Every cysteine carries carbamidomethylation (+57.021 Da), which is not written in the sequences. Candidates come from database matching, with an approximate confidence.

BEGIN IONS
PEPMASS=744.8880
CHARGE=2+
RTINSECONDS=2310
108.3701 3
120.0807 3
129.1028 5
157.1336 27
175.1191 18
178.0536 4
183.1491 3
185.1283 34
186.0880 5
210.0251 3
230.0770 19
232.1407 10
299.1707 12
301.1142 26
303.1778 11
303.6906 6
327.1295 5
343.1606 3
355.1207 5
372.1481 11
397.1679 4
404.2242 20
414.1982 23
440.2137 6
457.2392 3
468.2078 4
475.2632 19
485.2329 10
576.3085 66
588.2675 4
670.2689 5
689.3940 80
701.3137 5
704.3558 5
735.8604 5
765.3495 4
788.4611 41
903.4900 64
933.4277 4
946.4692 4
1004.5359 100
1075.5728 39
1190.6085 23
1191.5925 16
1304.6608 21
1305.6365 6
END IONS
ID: LANDATDVITATAGR
Match probability: 0.99
Modifications: none | Precursor error: +2.3 ppm | Share of listed intensity explained: 85% | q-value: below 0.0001 | Protein match: inositol-phosphate phosphatase (RAM_02630, A0A9R0NQZ4) | Position in protein: 27-41 | Species: Amycolatopsis mediterranei | Measured neutral mass: 1487.761 Da
Explained peaks: [(175.1191, "y1"), (232.1407, "y2"), (303.1778, "y3"), (404.2242, "y4"), (475.2632, "y5"), (576.3085, "y6"), (689.3940, "y7"), (788.4611, "y8"), (903.4900, "y9"), (1004.5359, "y10"), (1075.5728, "y11"), (1190.6085, "y12"), (185.1283, "b2"), (299.1707, "b3"), (414.1982, "b4"), (485.2329, "b5"), (701.3137, "b7"), (397.1679, "b4-NH3"), (468.2078, "b5-NH3"), (157.1336, "a2"), (457.2392, "a5"), (186.0880, "int. AN"), (230.0770, "int. ND"), (301.1142, "int. AND"), (372.1481, "int. ANDA")]

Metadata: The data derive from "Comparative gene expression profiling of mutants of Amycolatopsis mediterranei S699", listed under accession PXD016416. Taxon: Amycolatopsis mediterranei S699. Sample details: material: cells. The proteins were cleaved with trypsin. Tandem mass spectra were obtained on Q Exactive.